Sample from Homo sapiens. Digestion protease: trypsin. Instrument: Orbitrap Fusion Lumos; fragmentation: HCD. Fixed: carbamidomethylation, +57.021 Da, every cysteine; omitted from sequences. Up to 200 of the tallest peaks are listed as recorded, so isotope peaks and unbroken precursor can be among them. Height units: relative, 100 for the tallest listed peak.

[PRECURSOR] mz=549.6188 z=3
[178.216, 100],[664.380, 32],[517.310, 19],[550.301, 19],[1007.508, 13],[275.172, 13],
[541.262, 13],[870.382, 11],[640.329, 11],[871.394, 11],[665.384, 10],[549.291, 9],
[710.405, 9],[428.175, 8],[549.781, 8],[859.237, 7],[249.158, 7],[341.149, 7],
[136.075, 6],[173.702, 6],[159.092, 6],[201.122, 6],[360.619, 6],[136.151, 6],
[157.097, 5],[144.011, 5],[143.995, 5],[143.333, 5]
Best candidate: SPNELVDDLFK[GG]GAK
Estimated probability: 0.99
Precursor error: +2.1 ppm; Backbone bonds with an ion: 7 of 13; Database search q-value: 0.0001; Taxon: Homo sapiens; Observed mass: 1645.835 Da; Residues the ladder does not order: S1-E4, G12-K14
Ion assignments: 275.17 = y3 | 517.31 = y4 | 664.38 = y5 | 1007.51 = y8 | 428.18 = b4 | 541.26 = b5 | 640.33 = b6 | 870.38 = b8 | 201.12 = y2-NH3 | 157.10 = a2 | 665.38 = y5 M+1